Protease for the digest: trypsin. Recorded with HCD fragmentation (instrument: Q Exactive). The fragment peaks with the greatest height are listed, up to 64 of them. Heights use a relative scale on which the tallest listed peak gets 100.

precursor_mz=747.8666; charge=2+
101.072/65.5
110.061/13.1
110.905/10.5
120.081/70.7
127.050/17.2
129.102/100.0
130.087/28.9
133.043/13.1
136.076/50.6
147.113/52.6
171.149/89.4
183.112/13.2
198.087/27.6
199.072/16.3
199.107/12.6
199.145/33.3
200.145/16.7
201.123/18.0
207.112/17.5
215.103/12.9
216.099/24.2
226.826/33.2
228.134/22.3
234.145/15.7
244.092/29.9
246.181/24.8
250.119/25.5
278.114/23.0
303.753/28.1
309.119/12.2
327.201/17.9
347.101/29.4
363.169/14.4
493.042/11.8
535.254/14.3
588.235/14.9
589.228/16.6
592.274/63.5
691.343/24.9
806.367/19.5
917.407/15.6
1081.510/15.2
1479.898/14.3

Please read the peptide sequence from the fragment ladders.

The precursor's neutral mass is 1493.719 Da, given m/z 747.8666 and charge 2+.

The y-ion series, read from the C-terminus, with a start of 19.018 (water plus a proton):
y1 147.113: +128.095 = K
y2 246.181: +99.068 = V
y4 535.254: +289.073 = tentatively C(+57.02) + E, order unknown
y5 592.274: +57.020 = G
y6 691.343: +99.069 = V
y7 806.367: +115.024 = D
y9 1081.510: +275.143 = tentatively F + Q, or K + M(+15.99), order unknown
Last y ion to MH+: 413.22 = an unresolved gap

Here is the b series, read from the N-terminus and starting from a proton (1.007):
b2 199.145: +198.138 = a mass that would fit V + V
b3 327.201: +128.056 = Q

Given the precursor mass, the b ion at 327.201 and the y ion at 1081.510 break bonds that are 87.02 apart: S

The steps fix (198.138 Da)QS(275.143 Da)DVG(289.073 Da)VK, where a mass stands for residues that they leave open.

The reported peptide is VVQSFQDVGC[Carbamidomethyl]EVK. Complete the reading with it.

198.138 Da is VV, whose residues add up to 198.137.
275.143 Da is FQ, whose residues add up to 275.127.
289.073 Da is C[Carbamidomethyl]E, whose residues add up to 289.073.
Calculated mass 1493.718 Da; observed 1493.719 Da.

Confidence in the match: confident
Fragment ions: [(129.102, "y1-H2O"), (171.149, "a2"), (120.081, "imm. F"), (101.072, "imm. Q"), (592.274, "y5"), (147.113, "y1"), (199.145, "b2"), (347.101, "int. GC[Carbamidomethyl]E"), (130.087, "y1-NH3"), (691.343, "y6"), (246.181, "y2"), (806.367, "y7"), (327.201, "b3"), (917.407, "y8-NH3"), (1081.510, "y9"), (535.254, "y4"), (133.043, "imm. C(cam)")]